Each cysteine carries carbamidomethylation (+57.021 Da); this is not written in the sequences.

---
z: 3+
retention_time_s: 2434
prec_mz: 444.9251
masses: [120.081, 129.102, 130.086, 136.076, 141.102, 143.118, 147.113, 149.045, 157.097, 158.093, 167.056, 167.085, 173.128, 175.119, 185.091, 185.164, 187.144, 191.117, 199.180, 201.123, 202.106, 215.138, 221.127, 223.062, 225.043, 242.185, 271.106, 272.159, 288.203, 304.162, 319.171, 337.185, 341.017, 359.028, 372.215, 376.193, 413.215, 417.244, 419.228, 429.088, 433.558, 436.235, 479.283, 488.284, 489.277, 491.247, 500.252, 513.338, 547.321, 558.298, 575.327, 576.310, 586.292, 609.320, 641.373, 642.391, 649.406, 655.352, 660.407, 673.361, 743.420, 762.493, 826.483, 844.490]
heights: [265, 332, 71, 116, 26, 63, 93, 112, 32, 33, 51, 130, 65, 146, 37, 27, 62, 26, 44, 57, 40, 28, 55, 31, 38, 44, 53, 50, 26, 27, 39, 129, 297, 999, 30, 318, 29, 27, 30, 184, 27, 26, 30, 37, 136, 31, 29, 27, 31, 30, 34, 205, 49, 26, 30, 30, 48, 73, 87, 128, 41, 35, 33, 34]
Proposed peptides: {"LKSIAFPSIGSGR": "99%"}
Modified residues: none | Chemical formula: C60H101N17O17 | Precursor mass error: -2.0 ppm | Explained intensity: 33% | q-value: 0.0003 | Protein match: Core histone macro-H2A.1 (MACROH2A1, O75367) | Order taken from the database: L1-K2, S3-A5, S11-G12
Peak assignments: y1 +R 175.119; y3 +SG 319.171; y4 +G 376.193; y5 +I 489.277; y6 +S 576.310; y7 +P 673.361; y7²⁺ 337.185; b2 +LK 242.185; b5 +SIA 513.338; b6 +F 660.407; b8 +PS 844.490; y1-NH3 158.093; y6-H2O 558.298; y7-H2O 655.352; b6-H2O 642.391; b8-H2O 826.483; internal-SIA 272.159; internal-SIAF 419.228; F immonium 120.081

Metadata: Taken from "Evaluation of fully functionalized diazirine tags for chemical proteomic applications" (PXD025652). Taxon: Homo sapiens. The protease used was trypsin. Instrument = Orbitrap Fusion Lumos; fragmentation = HCD.